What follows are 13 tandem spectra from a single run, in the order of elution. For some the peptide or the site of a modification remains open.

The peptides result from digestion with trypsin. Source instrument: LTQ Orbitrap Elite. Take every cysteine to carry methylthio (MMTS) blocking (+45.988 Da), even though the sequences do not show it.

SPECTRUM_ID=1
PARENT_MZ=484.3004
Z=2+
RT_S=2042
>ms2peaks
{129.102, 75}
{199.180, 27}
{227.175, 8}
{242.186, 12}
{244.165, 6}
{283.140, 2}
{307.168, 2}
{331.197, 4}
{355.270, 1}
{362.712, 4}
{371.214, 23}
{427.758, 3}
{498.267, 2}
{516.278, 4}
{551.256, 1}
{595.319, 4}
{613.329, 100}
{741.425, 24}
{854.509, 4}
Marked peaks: 613.329 = y5+ | 307.168 = y5++ | 741.425 = y6+ +K | 371.214 = y6++ | 854.509 = y7+ +I | 427.758 = y7++ | 227.175 = b2+ +II | 355.270 = b3+ +K | 129.102 = y1-H2O+ | 242.186 = y2-H2O+ | 595.319 = y5-H2O+ | 199.180 = a2+
Proposed peptides:
- IIKHSELK | tentative
- KILESLHK | speculative
The evidence is split between these peptides.
Precursor neutral mass: 966.586 Da

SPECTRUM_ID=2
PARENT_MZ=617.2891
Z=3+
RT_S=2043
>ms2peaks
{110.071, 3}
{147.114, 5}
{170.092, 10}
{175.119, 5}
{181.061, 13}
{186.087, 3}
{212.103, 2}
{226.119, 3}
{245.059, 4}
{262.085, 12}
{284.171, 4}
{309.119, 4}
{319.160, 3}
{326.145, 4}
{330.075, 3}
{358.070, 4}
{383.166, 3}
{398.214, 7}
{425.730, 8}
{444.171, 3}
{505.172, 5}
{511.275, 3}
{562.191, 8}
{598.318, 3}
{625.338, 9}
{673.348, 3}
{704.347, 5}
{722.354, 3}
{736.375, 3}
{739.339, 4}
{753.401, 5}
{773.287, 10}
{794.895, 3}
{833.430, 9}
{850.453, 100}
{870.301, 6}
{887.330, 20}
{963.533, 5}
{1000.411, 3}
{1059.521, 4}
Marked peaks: 147.114 = y1+ +K | 284.171 = y2+ +H | 398.214 = y3+ +N | 625.338 = y5+ +NI | 753.401 = y6+ +Q | 850.453 = y7+ +P | 425.730 = y7++ | 963.533 = y8+ +L | 673.348 = y12++ | 794.895 = y15++ +N[Deamidated]GA | 262.085 = b2+ +NM[Oxidation] | 505.172 = b5+ +N[Deamidated]GA | 562.191 = b6+ +G | 773.287 = b8+ +PN | 887.330 = b9+ +N | 1000.411 = b10+ +L | 736.375 = y6-NH3+ | 833.430 = y7-NH3+ | 245.059 = b2-NH3+ | 870.301 = b9-NH3+ | 186.087 = int GAG | 212.103 = int PN | 226.119 = int PQ | 326.145 = int PNN | 383.166 = int GPNN | 704.347 = int PQNINH | 110.071 = immonium H
Proposed peptides:
- NM[Oxidation]N[Deamidated]GAGPNNLPQNINHK | good
Precursor mass error: -4.4 ppm
Bond coverage: 11 of 16
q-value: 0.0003
Precursor neutral mass: 1848.845 Da
Order taken from the database: N1-M2, N3-A5, P7-N8, N13-I14

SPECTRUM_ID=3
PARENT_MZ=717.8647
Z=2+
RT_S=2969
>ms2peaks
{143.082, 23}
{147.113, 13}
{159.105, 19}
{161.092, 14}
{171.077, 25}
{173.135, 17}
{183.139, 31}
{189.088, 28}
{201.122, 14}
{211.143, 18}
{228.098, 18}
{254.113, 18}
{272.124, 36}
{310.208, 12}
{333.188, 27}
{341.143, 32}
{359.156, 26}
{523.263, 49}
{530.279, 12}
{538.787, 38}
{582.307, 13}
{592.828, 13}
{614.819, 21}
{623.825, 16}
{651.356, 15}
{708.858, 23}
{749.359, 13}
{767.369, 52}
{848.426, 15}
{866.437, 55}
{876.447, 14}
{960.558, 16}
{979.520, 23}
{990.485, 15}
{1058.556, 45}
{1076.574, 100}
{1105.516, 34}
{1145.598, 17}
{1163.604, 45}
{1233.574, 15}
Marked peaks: 147.113 = y1+ +K | 333.188 = y2+ +W | 876.447 = y7+ | 990.485 = y8+ +N | 1105.516 = y9+ +N[Deamidated] | 1233.574 = y10+ +Q | 201.122 = b2+ +VT
Proposed peptides:
- VTQN[Deamidated]NSEVEVWK as its M+1 isotope | tentative
- VTQNNSEVEVWK as its M+2 isotope | speculative
A deamidated peptide is hard to tell from a heavier isotope of the unmodified one.
Precursor neutral mass: 1433.715 Da (M+1 peak)

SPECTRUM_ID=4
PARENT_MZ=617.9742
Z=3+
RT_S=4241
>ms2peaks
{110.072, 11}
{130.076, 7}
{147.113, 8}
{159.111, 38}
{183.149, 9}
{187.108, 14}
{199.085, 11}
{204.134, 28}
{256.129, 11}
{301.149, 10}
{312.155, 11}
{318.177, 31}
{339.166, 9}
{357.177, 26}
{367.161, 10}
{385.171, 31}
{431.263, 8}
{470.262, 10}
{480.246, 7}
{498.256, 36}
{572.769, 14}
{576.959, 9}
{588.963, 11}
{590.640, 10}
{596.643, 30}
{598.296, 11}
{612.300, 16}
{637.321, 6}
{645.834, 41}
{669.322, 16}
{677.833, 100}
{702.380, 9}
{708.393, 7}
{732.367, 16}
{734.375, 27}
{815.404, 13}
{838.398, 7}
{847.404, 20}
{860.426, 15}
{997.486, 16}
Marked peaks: 147.113 = y1+ +K | 204.134 = y2+ +G | 318.177 = y3+ +N | 431.263 = y4+ +L | 732.367 = y6+ +DW | 860.426 = y7+ +Q | 997.486 = y8+ +H | 572.769 = y9++ +M[Oxidation] | 677.833 = y11++ +PI | 734.375 = y12++ +L | 588.963 = y15+++ +VSE[Dehydrated] | 187.108 = b2+ +SV | 385.171 = b4+ +SE[Dehydrated] | 498.256 = b5+ +L | 708.393 = b7+ +PI | 301.149 = y3-NH3+ | 645.834 = y11-CH4SO++ | 669.322 = y11-NH3++ | 702.380 = y12-CH4SO++ | 256.129 = b3-H2O+ | 367.161 = b4-H2O+ | 480.246 = b5-H2O+ | 159.111 = a2+ | 357.177 = a4+ | 470.262 = a5+ | 596.643 = parent-CH4SO+++ | 612.300 = parent-NH3+++ | 312.155 = int SE[Dehydrated]L | 110.072 = immonium H
Proposed peptides:
- SVSE[Dehydrated]LPIM[Oxidation]HQDWLNGK | tentative
- SVS[Dehydrated]ELPIM[Oxidation]HQDWLNGK | speculative
The fragments leave the site open.
Precursor neutral mass: 1850.901 Da

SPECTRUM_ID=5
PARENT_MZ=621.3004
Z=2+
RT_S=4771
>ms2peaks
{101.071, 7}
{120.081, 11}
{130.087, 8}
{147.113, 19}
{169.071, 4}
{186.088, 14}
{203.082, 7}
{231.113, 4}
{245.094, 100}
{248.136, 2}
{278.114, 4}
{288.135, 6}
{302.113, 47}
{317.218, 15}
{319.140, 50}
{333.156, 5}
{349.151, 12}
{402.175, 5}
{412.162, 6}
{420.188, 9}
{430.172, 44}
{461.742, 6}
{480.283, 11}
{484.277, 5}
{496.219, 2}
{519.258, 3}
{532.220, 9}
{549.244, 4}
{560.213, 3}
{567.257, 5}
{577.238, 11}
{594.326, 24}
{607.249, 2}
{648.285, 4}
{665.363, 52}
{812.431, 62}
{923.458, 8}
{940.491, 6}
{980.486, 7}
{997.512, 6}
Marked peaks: 147.113 = y1+ +K | 317.218 = y3+ +AV | 480.283 = y4+ +Y | 594.326 = y5+ +N | 665.363 = y6+ +A | 812.431 = y7+ +F | 940.491 = y8+ +Q | 997.512 = y9+ +G | 245.094 = b2+ +FN[Ammonia-loss] | 302.113 = b3+ +G | 430.172 = b4+ +Q | 577.238 = b5+ +F | 648.285 = b6+ +A | 130.087 = y1-NH3+ | 923.458 = y8-NH3+ | 980.486 = y9-NH3+ | 412.162 = b4-H2O+ | 560.213 = b5-NH3+ | 402.175 = a4+ | 549.244 = a5+ | 186.088 = int GQ | 278.114 = int NY | 333.156 = int GQF | 349.151 = int ANY | 420.188 = int ANYA | 496.219 = int FANY | 101.071 = immonium Q | 120.081 = immonium F
Proposed peptides:
- FN[Ammonia-loss]GQFANYAVK | fair
Precursor neutral mass: 1240.586 Da

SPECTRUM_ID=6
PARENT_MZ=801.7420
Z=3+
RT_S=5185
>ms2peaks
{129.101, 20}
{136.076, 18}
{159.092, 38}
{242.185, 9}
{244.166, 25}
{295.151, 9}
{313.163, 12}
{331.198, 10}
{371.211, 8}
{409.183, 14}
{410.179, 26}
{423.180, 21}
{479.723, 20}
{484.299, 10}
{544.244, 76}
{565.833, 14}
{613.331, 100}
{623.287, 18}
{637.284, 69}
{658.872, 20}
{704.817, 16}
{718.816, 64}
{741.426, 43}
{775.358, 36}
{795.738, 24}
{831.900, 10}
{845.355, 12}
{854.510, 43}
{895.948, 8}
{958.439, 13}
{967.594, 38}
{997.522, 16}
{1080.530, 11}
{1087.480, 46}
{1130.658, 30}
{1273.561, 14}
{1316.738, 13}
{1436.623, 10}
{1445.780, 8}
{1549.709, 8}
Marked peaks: 244.166 = y2+ +PK | 331.198 = y3+ +S | 613.331 = y6+ +PGQ | 741.426 = y7+ +K | 831.900 = b15++ | 895.948 = b16++ +K | 1080.530 = b20++ | 129.101 = y1-H2O+ | 795.738 = parent-H2O+++ | 136.076 = immonium Y | 159.092 = immonium W
Proposed peptides:
- KASQNVGSDVAWYQQKPGQSPK | tentative
Precursor neutral mass: 2402.204 Da

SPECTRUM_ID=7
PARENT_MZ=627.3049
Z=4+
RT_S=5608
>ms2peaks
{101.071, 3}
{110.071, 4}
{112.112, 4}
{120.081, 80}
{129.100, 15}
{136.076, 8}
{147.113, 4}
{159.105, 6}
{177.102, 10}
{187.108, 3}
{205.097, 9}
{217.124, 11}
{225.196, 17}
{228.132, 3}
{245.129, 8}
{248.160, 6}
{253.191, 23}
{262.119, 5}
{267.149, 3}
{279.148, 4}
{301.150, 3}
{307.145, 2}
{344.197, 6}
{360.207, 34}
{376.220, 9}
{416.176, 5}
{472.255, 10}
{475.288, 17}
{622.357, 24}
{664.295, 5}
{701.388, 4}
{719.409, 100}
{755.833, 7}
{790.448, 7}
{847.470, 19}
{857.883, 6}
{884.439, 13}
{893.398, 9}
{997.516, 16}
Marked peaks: 147.113 = y1+ +K | 248.160 = y2+ +T | 376.220 = y3+ +Q | 475.288 = y4+ +V | 622.357 = y5+ +F | 719.409 = y6+ +P | 360.207 = y6++ | 790.448 = y7+ +A | 847.470 = y8+ +G | 301.150 = b3+ +KGD | 416.176 = b4+ +D | 664.295 = b6+ +FT | 755.833 = b13++ | 857.883 = b15++ +FG | 893.398 = b16++ +A | 177.102 = int FG-CO | 205.097 = int FG | 228.132 = int VQ | 245.129 = int PF | 262.119 = int GFG | 344.197 = int PFV | 472.255 = int PFVQ | 101.071 = immonium Q | 110.071 = immonium H | 120.081 = immonium F
Proposed peptides:
- KGDDFTHDKDFFGFGAPFVQTK as its M+2 isotope | firm
Bond coverage: 12 of 21
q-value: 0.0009
Precursor neutral mass: 2505.190 Da (M+2 peak)
Order taken from the database: K1-D3, F5-T6, H7-G13

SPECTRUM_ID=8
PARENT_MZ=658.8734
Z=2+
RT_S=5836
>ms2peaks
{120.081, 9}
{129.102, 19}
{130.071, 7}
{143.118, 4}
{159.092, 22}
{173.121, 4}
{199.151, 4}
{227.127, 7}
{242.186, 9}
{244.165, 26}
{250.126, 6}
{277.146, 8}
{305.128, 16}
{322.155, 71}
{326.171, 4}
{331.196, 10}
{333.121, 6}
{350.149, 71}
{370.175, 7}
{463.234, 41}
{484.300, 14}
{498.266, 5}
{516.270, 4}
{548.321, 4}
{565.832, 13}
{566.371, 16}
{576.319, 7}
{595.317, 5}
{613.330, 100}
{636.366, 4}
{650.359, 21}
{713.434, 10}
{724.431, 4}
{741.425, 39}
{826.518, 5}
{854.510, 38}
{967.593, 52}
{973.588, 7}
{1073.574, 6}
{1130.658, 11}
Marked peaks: 244.165 = y2+ +PK | 331.196 = y3+ +S | 854.510 = y8+ | 967.593 = y9+ +L | 484.300 = y9++ | 1130.658 = y10+ +Y | 565.832 = y10++ | 350.149 = b2+ +WY | 463.234 = b3+ +L | 1073.574 = b9+ | 129.102 = y1-H2O+ | 322.155 = a2+ | 650.359 = parent-NH3++ | 159.092 = immonium W
Proposed peptides:
- WYLQKPGLSPK | firm
Precursor mass error: +2.6 ppm
Bond coverage: 5 of 10
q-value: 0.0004
Precursor neutral mass: 1315.732 Da
Order taken from the database: Q4-L8, P10-K11

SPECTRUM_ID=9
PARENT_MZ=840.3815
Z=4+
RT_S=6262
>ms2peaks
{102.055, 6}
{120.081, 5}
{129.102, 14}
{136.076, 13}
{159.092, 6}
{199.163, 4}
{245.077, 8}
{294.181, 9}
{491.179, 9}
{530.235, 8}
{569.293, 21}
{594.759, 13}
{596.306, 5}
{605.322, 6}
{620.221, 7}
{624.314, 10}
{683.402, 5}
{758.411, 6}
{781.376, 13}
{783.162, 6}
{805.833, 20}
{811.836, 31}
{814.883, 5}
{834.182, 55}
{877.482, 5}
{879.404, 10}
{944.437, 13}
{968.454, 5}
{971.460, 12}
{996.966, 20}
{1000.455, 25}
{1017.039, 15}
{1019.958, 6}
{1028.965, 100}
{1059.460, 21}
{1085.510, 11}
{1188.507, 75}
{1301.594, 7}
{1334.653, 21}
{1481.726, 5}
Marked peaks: 294.181 = y2+ +FK | 624.314 = y5+ +SGW | 1334.653 = y11+ | 1481.726 = y12+ +F | 814.883 = y13++ +M[Oxidation] | 879.404 = y14++ +E | 1000.455 = y17++ +GGQ | 1028.965 = y18++ +G | 1085.510 = y19++ +I | 569.293 = b5+ | 781.376 = b7+ +PD | 944.437 = b8+ +Y | 1059.460 = b9+ +D | 530.235 = b9++ | 1188.507 = b10+ +E | 594.759 = b10++ | 1301.594 = b11+ +I | 129.102 = y1-H2O+ | 968.454 = y17-CH4SO++ | 996.966 = y18-CH4SO++ | 1019.958 = y18-H2O++ | 245.077 = int DE | 491.179 = int PDYD | 620.221 = int PDYDE | 102.055 = immonium E | 120.081 = immonium F | 136.076 = immonium Y | 159.092 = immonium W
Proposed peptides:
- KPN[Deamidated]DIPDYDEIGGGQEM[Oxidation]FPHEYAISGWFK as its M+1 isotope | good
Bond coverage: 13 of 28
Precursor neutral mass: 3357.497 Da (M+1 peak)
Order taken from the database: K1-I5, P6-D7, G13-Q15, P19-I24, S25-W27, F28-K29

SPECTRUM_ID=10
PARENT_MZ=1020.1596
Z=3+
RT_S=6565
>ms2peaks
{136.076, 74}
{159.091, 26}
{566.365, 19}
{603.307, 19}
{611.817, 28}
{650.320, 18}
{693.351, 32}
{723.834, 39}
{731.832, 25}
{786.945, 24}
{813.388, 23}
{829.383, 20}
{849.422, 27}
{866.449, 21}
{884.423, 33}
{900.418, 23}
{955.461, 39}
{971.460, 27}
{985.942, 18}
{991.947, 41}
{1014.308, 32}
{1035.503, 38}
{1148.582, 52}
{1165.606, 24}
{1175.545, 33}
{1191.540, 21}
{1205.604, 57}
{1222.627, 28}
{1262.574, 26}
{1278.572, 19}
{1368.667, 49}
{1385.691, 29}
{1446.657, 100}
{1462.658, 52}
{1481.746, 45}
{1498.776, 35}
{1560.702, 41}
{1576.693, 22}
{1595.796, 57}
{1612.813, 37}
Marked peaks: none made
Proposed peptides: unassigned
Precursor neutral mass: 3057.457 Da

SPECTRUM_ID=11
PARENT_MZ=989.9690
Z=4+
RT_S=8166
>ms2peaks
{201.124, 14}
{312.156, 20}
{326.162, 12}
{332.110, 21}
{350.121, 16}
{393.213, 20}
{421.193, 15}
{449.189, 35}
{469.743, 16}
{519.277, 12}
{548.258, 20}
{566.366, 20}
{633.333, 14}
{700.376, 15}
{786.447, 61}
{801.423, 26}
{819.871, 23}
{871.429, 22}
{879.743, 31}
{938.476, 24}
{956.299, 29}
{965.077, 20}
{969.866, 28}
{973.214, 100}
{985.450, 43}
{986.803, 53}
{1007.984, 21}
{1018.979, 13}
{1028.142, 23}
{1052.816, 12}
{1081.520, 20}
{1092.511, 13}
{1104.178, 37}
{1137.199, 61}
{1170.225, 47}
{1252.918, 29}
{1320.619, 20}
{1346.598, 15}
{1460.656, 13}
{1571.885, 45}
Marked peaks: 700.376 = y6+ | 801.423 = y7+ +T | 938.476 = y8+ +H | 469.743 = y8++ | 519.277 = y9++ +V | 633.333 = y11++ +VE | 871.429 = y15++ | 1007.984 = y17++ +SW | 1081.520 = y18++ +F | 879.743 = y22+++ | 1028.142 = y26+++ | 1104.178 = y28+++ +DI | 1137.199 = y29+++ +V | 1170.225 = y30+++ +V | 1252.918 = y32+++ +CV | 201.124 = b2+ +VT | 350.121 = b3+ +C | 449.189 = b4+ +V | 548.258 = b5+ +V | 1320.619 = b12+ | 1346.598 = b23++ | 1460.656 = b25++ +VE | 1052.816 = b27+++ +VH | 332.110 = b3-H2O+ | 421.193 = a4+
Proposed peptides:
- VTCVVVDISKDDPEVQFSWFVDDVEVHTAQTQPR and a sodium ion in place of a proton (+21.982 Da), position not fixed by the fragments | tentative
Precursor neutral mass: 3955.847 Da

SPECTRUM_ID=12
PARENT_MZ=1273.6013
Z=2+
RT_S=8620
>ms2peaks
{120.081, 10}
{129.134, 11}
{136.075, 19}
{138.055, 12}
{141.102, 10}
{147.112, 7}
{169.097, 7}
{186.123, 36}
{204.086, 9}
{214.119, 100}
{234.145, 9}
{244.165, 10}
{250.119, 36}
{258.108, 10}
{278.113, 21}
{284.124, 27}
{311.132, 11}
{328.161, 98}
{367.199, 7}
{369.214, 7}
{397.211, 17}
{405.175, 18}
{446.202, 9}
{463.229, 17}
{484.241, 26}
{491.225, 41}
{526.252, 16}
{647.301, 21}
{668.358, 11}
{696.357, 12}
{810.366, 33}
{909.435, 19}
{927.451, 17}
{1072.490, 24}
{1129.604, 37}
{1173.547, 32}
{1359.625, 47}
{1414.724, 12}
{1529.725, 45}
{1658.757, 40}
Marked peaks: 147.112 = y1+ +K | 234.145 = y2+ +S | 397.211 = y3+ +Y | 484.241 = y4+ +S | 647.301 = y5+ +Y | 810.366 = y6+ +Y | 909.435 = y7+ +V | 1072.490 = y8+ +Y | 1173.547 = y9+ +T | 1359.625 = y10+ +W | 1529.725 = y12+ +GL | 214.119 = b2+ +NV | 328.161 = b3+ +N | 491.225 = b4+ +Y | 311.132 = b3-NH3+ | 186.123 = a2+ | 463.229 = a4+ | 141.102 = int PA-CO | 169.097 = int PA | 250.119 = int NY-CO | 278.113 = int NY | 284.124 = int PAD | 446.202 = int NYPA | 526.252 = int PADIE | 136.075 = immonium Y
Proposed peptides:
- NVNYPADIEGLWTYVYYSYSK as its M+1 isotope | firm
Bond coverage: 14 of 20
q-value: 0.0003
Precursor neutral mass: 2545.188 Da (M+1 peak)
Order taken from the database: N1-V2, P5-E9, G10-L11

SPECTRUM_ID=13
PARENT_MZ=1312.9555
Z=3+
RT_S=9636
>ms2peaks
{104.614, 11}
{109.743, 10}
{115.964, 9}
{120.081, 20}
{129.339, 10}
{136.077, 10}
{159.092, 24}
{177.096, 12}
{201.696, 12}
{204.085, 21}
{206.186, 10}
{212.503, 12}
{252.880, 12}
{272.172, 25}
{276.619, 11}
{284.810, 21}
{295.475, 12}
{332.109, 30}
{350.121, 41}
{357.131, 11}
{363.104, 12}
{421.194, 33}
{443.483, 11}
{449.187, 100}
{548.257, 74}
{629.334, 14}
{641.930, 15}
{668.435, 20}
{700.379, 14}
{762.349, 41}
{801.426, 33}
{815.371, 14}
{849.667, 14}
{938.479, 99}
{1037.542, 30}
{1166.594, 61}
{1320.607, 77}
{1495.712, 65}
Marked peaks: 272.172 = y2+ +PR | 629.334 = y5+ +QTQ | 700.379 = y6+ +A | 801.426 = y7+ +T | 938.479 = y8+ +H | 1037.542 = y9+ +V | 1166.594 = y10+ +E | 350.121 = b3+ +VTC | 449.187 = b4+ +V | 548.257 = b5+ +V | 762.349 = b7+ +VD | 332.109 = b3-H2O+ | 421.194 = a4+ | 120.081 = immonium F | 159.092 = immonium W
Proposed peptides:
- VTCVVVDVSEEEPDVQFSWFVNNVEVHTAQTQPR as its M+3 isotope | good
Bond coverage: 11 of 33
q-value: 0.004
Precursor neutral mass: 3935.845 Da (M+3 peak)
Order taken from the database: V1-C3, V6-D7, V8-V24, Q30-Q32, P33-R34